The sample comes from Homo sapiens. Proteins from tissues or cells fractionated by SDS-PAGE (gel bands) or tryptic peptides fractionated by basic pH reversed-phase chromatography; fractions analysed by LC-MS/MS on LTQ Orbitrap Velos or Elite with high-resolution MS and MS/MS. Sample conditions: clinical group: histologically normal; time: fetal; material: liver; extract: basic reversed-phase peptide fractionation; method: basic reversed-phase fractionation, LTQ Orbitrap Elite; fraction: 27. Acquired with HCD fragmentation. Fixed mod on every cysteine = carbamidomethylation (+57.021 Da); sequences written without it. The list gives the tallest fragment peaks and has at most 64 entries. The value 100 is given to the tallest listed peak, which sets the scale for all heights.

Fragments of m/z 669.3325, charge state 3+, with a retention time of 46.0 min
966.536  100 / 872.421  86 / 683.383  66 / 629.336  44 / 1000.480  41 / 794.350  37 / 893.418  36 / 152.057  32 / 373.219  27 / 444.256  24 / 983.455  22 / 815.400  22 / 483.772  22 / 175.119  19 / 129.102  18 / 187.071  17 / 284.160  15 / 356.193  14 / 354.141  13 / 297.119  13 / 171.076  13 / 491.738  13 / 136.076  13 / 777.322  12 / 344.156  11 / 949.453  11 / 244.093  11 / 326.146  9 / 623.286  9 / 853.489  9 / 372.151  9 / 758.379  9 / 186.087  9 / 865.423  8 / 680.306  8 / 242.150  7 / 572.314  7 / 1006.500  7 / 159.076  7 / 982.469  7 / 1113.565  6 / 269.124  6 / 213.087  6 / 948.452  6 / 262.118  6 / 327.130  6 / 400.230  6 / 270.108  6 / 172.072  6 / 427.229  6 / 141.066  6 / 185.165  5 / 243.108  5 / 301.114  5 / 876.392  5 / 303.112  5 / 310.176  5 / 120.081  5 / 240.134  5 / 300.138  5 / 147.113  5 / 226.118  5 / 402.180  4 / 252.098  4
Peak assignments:
y1: 175.119
y3: 373.219
y4: 444.256
y5: 572.314
y6: 629.336
y7: 758.379
y8: 815.400
y9: 872.421
y10: 1000.480
y11: 1113.565
b5: 623.286
b6: 680.306
b7: 794.350
b8: 893.418
b9: 1006.500
y3-NH3: 356.193
y4-NH3: 427.229
y10-H2O: 982.469
y10-NH3: 983.455
y10-H2O^2: 491.738
b2-H2O: 240.134
b7-NH3: 777.322
b8-NH3: 876.392
a8: 865.423
internal GE-CO: 159.076
internal GN: 172.072
internal QG: 186.087
internal GE: 187.071
internal LQ: 242.150
internal QGG: 243.108
internal GGE: 244.093
internal GGEG: 301.114
internal MGN: 303.112
internal QGGE: 372.151
internal MGNV: 402.180
imm. Y: 136.076
Candidate: KEAYMGNVLQGGEGQAPTR
Match probability: 99%
Modified residues: none
Monoisotopic mass: 2004.9687 Da
Protein: Acetyl-CoA acetyltransferase, mitochondrial (ACAT1, P24752)
Location: 87-105
Organism: Homo sapiens
Neutral mass: 2004.976 Da
Order not shown by the fragments: K1-M5, P17-T18